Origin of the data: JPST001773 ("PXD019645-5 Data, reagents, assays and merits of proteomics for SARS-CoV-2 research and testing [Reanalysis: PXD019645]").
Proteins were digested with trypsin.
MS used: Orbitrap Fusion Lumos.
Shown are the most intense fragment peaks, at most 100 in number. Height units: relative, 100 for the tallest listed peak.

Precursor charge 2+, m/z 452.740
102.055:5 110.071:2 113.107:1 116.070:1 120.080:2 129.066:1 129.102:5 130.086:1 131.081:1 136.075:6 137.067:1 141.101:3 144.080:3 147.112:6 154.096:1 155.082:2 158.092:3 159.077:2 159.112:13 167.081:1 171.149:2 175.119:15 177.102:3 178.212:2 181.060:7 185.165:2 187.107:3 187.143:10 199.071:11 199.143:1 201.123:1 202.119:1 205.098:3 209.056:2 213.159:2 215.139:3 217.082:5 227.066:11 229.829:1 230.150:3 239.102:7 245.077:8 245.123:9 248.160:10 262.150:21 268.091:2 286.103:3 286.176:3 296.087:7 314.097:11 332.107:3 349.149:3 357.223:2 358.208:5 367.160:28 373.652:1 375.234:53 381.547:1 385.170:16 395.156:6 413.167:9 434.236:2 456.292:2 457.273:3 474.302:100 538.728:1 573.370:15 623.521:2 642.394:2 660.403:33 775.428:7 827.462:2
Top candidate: EDSVVLSR
Estimated confidence: 0.99
Mods: none
Formula: C37H65N11O15
Calculated mass: 903.4662 Da
Matched intensity: 66%
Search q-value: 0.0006
Order not shown by the fragments: none
Peak identities: y1 at 175.119, y2 at 262.150, y3 at 375.234, y4 at 474.302, y5 at 573.370, y6 at 660.403, y7 at 775.428, b2 at 245.077, b3 at 332.107, y1-NH3 at 158.092, y2-NH3 at 245.123, y3-H2O at 357.223, y3-NH3 at 358.208, y4-H2O at 456.292, y4-NH3 at 457.273, y6-H2O at 642.394, b2-H2O at 227.066, b3-H2O at 314.097, b4-H2O at 413.167, a1 at 102.055, a2 at 217.082, SV-CO internal at 159.112, VV-CO internal at 171.149, VL-CO internal at 185.165, SV internal at 187.107, VV internal at 199.143, LS internal at 201.123, VL internal at 213.159, SVV internal at 286.176